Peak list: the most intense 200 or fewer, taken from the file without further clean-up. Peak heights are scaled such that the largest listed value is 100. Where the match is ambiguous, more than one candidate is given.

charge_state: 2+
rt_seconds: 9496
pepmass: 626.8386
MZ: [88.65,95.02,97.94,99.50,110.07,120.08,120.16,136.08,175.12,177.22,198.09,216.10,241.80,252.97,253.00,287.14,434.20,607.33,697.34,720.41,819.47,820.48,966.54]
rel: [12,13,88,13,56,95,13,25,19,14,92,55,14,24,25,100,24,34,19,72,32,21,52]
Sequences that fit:
- (carb)-TAAFVLTMLSR [0.90]
Mods: carbamylation on the N-terminus | Monoisotopic mass: 1251.6645 Da | Mass error: -1.5 ppm | From protein: RNA helicase (NEMVEDRAFT_v1g89179, A7RPJ2) | Residues: 99-109 | Organism: Nematostella vectensis | Order taken from the database: T1-A2, T7-S10
Labelled peaks:
175.12 y1+
607.33 y5+
720.41 y6+
819.47 y7+
966.54 y8+
216.10 b2+
287.14 b3+
434.20 b4+
198.09 b2-H2O+
120.08 imm. F
820.48 y7+ iso1

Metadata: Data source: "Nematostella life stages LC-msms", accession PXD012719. The sample was sourced from Nematostella vectensis. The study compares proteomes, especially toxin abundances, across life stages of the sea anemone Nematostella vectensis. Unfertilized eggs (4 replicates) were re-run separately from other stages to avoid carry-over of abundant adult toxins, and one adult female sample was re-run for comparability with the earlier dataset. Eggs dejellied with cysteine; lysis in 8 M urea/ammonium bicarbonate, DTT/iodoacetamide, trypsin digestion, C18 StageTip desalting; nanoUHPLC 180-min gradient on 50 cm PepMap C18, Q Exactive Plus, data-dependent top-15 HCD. Protease used: trypsin. Fragmentation | HCD.